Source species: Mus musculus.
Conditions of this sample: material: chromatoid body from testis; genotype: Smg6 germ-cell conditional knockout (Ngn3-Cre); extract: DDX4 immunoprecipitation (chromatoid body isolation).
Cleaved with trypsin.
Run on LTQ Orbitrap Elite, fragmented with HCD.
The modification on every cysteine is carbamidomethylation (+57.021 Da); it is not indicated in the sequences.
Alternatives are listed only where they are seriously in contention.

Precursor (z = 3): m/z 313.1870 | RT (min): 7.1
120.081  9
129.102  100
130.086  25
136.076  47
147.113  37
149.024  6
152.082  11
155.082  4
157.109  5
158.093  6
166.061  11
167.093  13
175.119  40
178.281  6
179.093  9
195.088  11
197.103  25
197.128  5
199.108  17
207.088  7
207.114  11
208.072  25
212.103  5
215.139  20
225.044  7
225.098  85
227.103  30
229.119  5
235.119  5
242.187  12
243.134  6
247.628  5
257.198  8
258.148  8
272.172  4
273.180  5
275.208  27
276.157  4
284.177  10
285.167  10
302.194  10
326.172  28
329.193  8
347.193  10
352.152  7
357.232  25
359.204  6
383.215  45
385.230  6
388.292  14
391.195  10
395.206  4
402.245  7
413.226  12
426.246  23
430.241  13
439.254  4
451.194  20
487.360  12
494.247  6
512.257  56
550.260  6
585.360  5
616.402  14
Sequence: SHPEVIKK (confidence 0.99)
Molecular formula: C42H72N12O12; Explained intensity: 43%; Backbone bonds with an ion: 7 of 7; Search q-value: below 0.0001; Source protein: Tudor domain-containing protein 7 (Tdrd7, Q8K1H1); Protein's organism: Mus musculus; Residues the ladder does not order: none
Peak assignments:
- y1+, 147.113
- y2+, 275.208
- y3+, 388.292
- y4+, 487.360
- y5+, 616.402
- y6++, 357.232
- y7+++, 284.177
- b2+, 225.098
- b4+, 451.194
- b5+, 550.260
- y1-H2O+, 129.102
- y1-NH3+, 130.086
- y2-H2O+, 257.198
- b2-H2O+, 207.088
- a2+, 197.103
- internal PEV, 326.172
- internal PEVI, 439.254